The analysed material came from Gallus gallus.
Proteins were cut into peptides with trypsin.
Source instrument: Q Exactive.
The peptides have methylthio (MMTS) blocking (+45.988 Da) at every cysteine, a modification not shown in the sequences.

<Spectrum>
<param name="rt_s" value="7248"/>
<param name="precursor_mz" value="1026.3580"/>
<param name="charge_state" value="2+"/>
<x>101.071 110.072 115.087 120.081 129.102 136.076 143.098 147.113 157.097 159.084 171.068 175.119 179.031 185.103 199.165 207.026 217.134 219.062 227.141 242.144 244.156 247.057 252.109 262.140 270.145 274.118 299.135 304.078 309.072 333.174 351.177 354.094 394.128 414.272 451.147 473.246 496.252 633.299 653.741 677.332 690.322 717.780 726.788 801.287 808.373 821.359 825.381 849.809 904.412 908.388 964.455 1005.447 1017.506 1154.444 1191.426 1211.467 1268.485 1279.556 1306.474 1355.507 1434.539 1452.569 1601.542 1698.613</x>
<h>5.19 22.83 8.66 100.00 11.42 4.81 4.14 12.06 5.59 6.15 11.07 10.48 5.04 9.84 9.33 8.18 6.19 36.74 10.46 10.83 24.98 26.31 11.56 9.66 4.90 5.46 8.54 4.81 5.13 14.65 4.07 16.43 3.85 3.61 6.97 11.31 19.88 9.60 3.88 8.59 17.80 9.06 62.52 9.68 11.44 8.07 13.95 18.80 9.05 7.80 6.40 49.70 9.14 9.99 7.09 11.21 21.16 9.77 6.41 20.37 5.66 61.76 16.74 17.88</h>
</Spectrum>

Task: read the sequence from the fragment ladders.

The precursor m/z of 1026.3580 at charge 2+ translates to a neutral mass of 2050.701 Da.

y-ion series, C-terminus onward, starting at 19.018 (water plus a proton):
y1 147.113: +128.095 = K
y2 262.140: +115.027 = D
y3 333.174: +71.034 = A
y5 633.299: +300.125 = a gap that could be H + Y, or N + W
y6 690.322: +57.023 = G
y7 821.359: +131.037 = M
y8 908.388: +87.029 = S
y9 1005.447: +97.059 = P
y10 1154.444: +148.997 = C(+45.99)
y11 1211.467: +57.023 = G
y12 1268.485: +57.018 = G
y13 1355.507: +87.022 = S
y14 1452.569: +97.062 = P
y16 1698.613: +246.044 = a gap that could be C(+45.99) + P
MH+ exceeds the last y ion by 353.10, corresponding to a stretch of undetermined residues

With a proton (1.007) as the starting point, the b ladder from the N-terminus reads:
b2 207.026: +206.019 = a gap that could be C(+45.99) + G
b3 354.094: +147.068 = F
b4 451.147: +97.053 = P

The complement of y 1452.569 lies 149.00 from b 451.147: C(+45.99)

From these steps alone: <gap 206.019>FPCPSGGCPSMG<gap 300.125>ADK.

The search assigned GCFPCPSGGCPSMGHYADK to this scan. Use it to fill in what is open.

- GC(mmts): calculated 206.018, observed 206.019
- HY: calculated 300.122, observed 300.125
Calculated mass 2050.700 Da; observed 2050.701 Da.

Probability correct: 0.99
Peaks accounted for: 120.08 -> imm. F, 726.79 -> y14^2, 1452.57 -> y14, 1005.45 -> y9, 219.06 -> internal-PC-CO, 247.06 -> internal-PC, 110.07 -> imm. H, 1268.49 -> y12, 1355.51 -> y13, 849.81 -> y16^2, 1698.61 -> y16, 690.32 -> y6, 354.09 -> b3, 333.17 -> y3, 147.11 -> y1, 129.10 -> y1-H2O, 1211.47 -> y11, 1154.44 -> y10, 801.29 -> y15^2, 262.14 -> y2, 633.30 -> y5, 717.78 -> y14-H2O^2, 299.14 -> internal-PSGG, 207.03 -> b2, 821.36 -> y7, 908.39 -> y8, 451.15 -> b4, 179.03 -> a2, 304.08 -> internal-GCP, 136.08 -> imm. Y, 394.13 -> internal-CFP